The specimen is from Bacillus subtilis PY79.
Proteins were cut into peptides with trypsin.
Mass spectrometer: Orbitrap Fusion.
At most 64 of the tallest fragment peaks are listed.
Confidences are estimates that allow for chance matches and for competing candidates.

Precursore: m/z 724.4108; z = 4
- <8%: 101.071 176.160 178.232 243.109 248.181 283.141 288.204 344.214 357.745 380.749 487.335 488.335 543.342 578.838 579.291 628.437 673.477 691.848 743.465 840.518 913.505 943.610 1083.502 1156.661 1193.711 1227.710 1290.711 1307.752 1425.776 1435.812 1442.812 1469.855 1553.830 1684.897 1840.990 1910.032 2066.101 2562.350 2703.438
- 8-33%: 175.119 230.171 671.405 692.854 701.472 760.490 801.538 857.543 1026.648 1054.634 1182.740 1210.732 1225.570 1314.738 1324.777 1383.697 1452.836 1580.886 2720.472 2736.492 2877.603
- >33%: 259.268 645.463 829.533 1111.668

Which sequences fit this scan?
(+229.16)-NK(+229.16)QPQGVNQQSAGNQPN(+0.98)K(+229.16)IR
Confidence: near certain

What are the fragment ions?
101.07 -> immonium Q, 175.12 -> y1+, 230.17 -> whole tag, 243.11 -> internal-NQ, 283.14 -> internal-PQG, 288.20 -> y2+, 344.21 -> b1+, 380.75 -> y4++, 578.84 -> y8++, 628.44 -> y3-NH3+, 645.46 -> y3+, 673.48 -> a2+, 701.47 -> b2+, 743.47 -> y4-NH3+, 760.49 -> y4+, 801.54 -> a3+, 829.53 -> b3+, 840.52 -> y5-NH3+, 857.54 -> y5+, 1026.65 -> a5+, 1054.63 -> b5+, 1111.67 -> b6+, 1156.66 -> y8+, 1182.74 -> a7+, 1193.71 -> b7-NH3+, 1210.73 -> b7+, 1227.71 -> y9+, 1307.75 -> b8-NH3+, 1314.74 -> y10+, 1324.78 -> b8+, 1425.78 -> y11-NH3+, 1435.81 -> b9-NH3+, 1452.84 -> b9+, 1553.83 -> y12-NH3+, 1580.89 -> b10+, 1684.90 -> y13+, 1840.99 -> y15+, 1910.03 -> b14+, 2066.10 -> y17+

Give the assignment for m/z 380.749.
What appears at m/z 380.749 is y4++, namely the last 4 residues (NKIR), charge 2+.